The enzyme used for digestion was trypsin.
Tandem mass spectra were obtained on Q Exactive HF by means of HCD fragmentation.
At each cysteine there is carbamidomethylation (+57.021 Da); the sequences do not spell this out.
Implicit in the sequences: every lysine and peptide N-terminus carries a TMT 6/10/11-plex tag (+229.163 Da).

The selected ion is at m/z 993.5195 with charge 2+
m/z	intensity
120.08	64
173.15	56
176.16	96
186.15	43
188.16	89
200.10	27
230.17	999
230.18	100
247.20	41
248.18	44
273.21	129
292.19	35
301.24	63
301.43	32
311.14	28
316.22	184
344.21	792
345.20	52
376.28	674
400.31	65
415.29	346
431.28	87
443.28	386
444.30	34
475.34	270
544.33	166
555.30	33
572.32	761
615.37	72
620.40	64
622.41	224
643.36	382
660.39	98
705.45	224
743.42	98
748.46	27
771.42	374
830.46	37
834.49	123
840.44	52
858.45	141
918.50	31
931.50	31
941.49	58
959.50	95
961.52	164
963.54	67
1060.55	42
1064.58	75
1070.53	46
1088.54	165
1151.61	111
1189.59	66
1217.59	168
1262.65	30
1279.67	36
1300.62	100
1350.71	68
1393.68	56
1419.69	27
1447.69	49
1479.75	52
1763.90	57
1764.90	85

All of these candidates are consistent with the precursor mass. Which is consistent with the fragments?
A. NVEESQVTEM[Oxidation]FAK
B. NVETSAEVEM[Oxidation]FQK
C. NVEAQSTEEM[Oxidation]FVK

Best fit: C
Looking at matched b and y ions, we get 4 for A, 4 for B and 12 for C.

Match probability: 0.99
Ion assignments:
mz,ion
120.08,imm. F
200.10,internal AQ
230.17,tag ion
316.22,a1
344.21,b1
376.28,y1
415.29,a2
443.28,b2
475.34,y2
544.33,a3
555.30,b3-NH3
572.32,b3
615.37,a4
622.41,y3
643.36,b4
705.45,y4-CH4SO
743.42,a5
771.42,b5
830.46,a6
834.49,y5-CH4SO
840.44,b6-H2O
858.45,b6
931.50,a7
941.49,b7-H2O
959.50,b7
961.52,precursor-CH4SO(2+)
963.54,y6-CH4SO
1060.55,a8
1064.58,y7-CH4SO
1070.53,b8-H2O
1088.54,b8
1151.61,y8-CH4SO
1189.59,a9
1217.59,b9
1279.67,y9-CH4SO
1300.62,b10-CH4SO
1350.71,y10-CH4SO
1447.69,b11-CH4SO
1479.75,y11-CH4SO